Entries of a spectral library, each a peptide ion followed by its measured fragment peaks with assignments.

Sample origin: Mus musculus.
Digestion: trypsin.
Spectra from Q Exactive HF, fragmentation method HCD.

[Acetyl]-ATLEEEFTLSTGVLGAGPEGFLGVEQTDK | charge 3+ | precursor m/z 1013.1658
101.0711 ... 28 (immonium Q)
110.0712 ... 18
120.0807 ... 93 (immonium F)
129.1021 ... 44 (y1-H2O)
130.0859 ... 18 (y1-NH3)
136.0753 ... 52
147.1124 ... 29 (y1)
159.0913 ... 15
175.1187 ... 33
187.1436 ... 16 (internal TL-CO)
197.0917 ... 26 (b2-H2O)
199.1799 ... 19
212.1020 ... 19
215.1019 ... 64 (b2)
215.1383 ... 25 (internal TL)
218.1492 ... 15
227.1746 ... 22
228.1343 ... 20
240.0975 ... 12
242.1494 ... 14 (internal LGA)
243.1335 ... 26 (internal LE)
254.2106 ... 12
259.0915 ... 37 (internal EE)
282.1801 ... 31
283.1425 ... 15
284.1227 ... 19 (internal GPE)
292.1286 ... 18
300.1906 ... 24 (a3)
303.1770 ... 37
310.1754 ... 63 (b3-H2O)
320.1238 ... 14
324.1178 ... 20
328.1856 ... 100 (b3)
337.2224 ... 16
344.1808 ... 18 (internal TLE)
345.1778 ... 13 (y3-H2O)
363.1857 ... 25 (y3)
370.1232 ... 16 (internal EEE-H2O)
388.1328 ... 15 (internal EEE)
457.2280 ... 84 (b4)
473.2261 ... 17 (internal TLEE)
478.1913 ... 19
480.2442 ... 13
491.2459 ... 20 (y4)
586.2706 ... 55 (b5)
602.2745 ... 16 (y5-H2O)
620.2880 ... 43 (y5)
715.3115 ... 58 (b6)
719.3522 ... 14 (y6)
776.3763 ... 88 (y7)
889.4606 ... 46 (y8)
927.4665 ... 50
945.4109 ... 32 (b8-H2O)
999.4825 ... 64
1036.5314 ... 25 (y9)
1058.4941 ... 22 (b9-H2O)
1093.5480 ... 43 (y10)
1173.5397 ... 13
1244.5621 ... 12
1319.6426 ... 45 (y12)
1376.6681 ... 48 (y13)
1447.7057 ... 13 (y14)
1504.7202 ... 30 (y15)
1617.8047 ... 12 (y16)
Estimated confidence: secure, 99%

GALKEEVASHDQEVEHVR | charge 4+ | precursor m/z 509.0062
101.0711 ... 26 (a2)
102.0552 ... 47 (immonium E)
110.0712 ... 80 (immonium H)
115.1363 ... 9
120.0695 ... 8
120.0806 ... 36
129.0658 ... 15 (b2)
129.1020 ... 100
131.0698 ... 12
132.3567 ... 8
137.1386 ... 11
141.1748 ... 8
154.1223 ... 11
157.1331 ... 42
175.1188 ... 44 (y1)
185.1284 ... 20
195.1488 ... 60
197.1273 ... 9
199.6969 ... 8
201.0863 ... 14
201.1235 ... 11
206.1261 ... 16 (y3^2)
214.7318 ... 34
223.1434 ... 13
225.0980 ... 12
242.1859 ... 11
244.1648 ... 14
259.0922 ... 10
274.1867 ... 24 (y2)
298.3169 ... 9
303.1766 ... 14
404.2242 ... 46
411.2455 ... 64 (y3)
517.3085 ... 54
540.2861 ... 49 (y4)
628.3285 ... 25 (b6)
639.3547 ... 15 (y5)
646.3510 ... 49
653.8028 ... 10 (y11^2)
654.3093 ... 11 (y11^2 13C)
691.3517 ... 13
717.3853 ... 60
724.3878 ... 13
775.3625 ... 35
808.3013 ... 9
816.4498 ... 19
896.4621 ... 11 (y7)
897.4479 ... 13
917.5046 ... 13
1008.5027 ... 10
1011.4811 ... 30 (y8)
1018.5505 ... 18
1080.4597 ... 10
1134.6196 ... 10
1174.7767 ... 10
1359.0583 ... 9
Estimated confidence: secure, 99%